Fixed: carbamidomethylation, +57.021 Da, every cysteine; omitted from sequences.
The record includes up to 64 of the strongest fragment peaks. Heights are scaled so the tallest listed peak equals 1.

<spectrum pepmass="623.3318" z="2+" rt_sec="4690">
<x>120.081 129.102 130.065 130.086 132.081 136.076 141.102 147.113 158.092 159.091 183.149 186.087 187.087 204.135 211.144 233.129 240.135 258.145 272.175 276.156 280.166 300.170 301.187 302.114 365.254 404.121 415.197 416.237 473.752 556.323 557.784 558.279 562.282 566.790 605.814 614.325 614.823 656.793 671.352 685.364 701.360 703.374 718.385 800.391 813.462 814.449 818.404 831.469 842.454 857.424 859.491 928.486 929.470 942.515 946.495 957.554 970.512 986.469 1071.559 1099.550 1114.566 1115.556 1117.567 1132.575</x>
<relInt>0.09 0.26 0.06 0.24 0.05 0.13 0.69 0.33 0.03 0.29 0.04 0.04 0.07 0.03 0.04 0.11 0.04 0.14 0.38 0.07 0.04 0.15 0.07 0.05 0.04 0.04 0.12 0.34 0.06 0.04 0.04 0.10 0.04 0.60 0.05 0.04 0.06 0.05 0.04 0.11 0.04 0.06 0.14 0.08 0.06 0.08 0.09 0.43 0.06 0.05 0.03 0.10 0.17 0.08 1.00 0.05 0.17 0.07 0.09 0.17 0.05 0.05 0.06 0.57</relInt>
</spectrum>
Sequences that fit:
* IWDIRTGQEK (very strong, 99%)
Precursor error: -1.8 ppm; Intensity explained: 74%; Bonds covered: 8 of 9; Source protein: Eukaryotic translation initiation factor 3 subunit B (LOC113494682, A0A7E5VL21); Organism: Trichoplusia ni
What each peak is:
129.102: y1-H2O
130.086: y1-NH3
147.113: y1
158.092: internal GQ-CO
159.091: imm(W)
186.087: internal GQ
258.145: y2-H2O
272.175: a2
276.156: y2
300.170: b2
302.114: internal WD
415.197: b3
416.237: y7++
473.752: y8++
557.784: y9-H2O++
558.279: y9-NH3++
562.282: y5
566.790: y9++
614.325: prec-H2O++
614.823: prec-NH3++
701.360: y6-NH3
718.385: y6
813.462: y7-H2O
814.449: y7-NH3
831.469: y7
842.454: b7
928.486: y8-H2O
929.470: y8-NH3
942.515: a8
946.495: y8
970.512: b8
1071.559: a9
1099.550: b9
1114.566: y9-H2O
1115.556: y9-NH3
1132.575: y9

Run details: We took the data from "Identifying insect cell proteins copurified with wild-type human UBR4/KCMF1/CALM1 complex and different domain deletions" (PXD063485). Sample: Trichoplusia ni. Conditions of this sample: strain: High Five cells; material: purified recombinant human UBR4/KCMF1/CALM1 complex with copurified insect proteins; extract: HisTrap affinity and size-exclusion purification. Protease for the digest: trypsin. Acquired on Orbitrap Exploris 480 with HCD.